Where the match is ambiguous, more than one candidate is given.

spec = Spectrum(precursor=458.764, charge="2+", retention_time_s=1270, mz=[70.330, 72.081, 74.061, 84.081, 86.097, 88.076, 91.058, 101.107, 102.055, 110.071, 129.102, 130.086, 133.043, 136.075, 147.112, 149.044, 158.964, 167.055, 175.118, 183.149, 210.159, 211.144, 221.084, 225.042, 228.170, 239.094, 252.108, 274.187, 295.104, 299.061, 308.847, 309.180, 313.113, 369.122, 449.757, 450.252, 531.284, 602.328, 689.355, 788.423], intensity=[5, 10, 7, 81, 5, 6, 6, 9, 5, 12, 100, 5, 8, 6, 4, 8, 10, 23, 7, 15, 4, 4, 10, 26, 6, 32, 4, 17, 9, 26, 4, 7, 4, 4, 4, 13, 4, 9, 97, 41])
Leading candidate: KVSAQEVR
Confidence: 0.98
Mods: none
Chemical formula: C38H69N13O13
Theoretical neutral mass: 915.5138 Da
From protein: Ezrin (EZR, P15311)
Organism: Homo sapiens
Observed mass: 915.513 Da
Order not fixed by the main ion series: Q5-E6
Peak annotations: 175.118 y1+, 274.187 y2+, 531.284 y4+, 602.328 y5+, 689.355 y6+, 788.423 y7+, 228.170 b2+, 210.159 b2-H2O+, 211.144 b2-NH3+, 101.107 a1+, 449.757 p-H2O++, 450.252 p-NH3++, 72.081 V immonium, 84.081 K-NH3 immonium, 102.055 E immonium

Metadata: In terms of species, the sample is from Homo sapiens. The sample was digested using trypsin. Instrument and fragmentation method: Q Exactive Plus, HCD.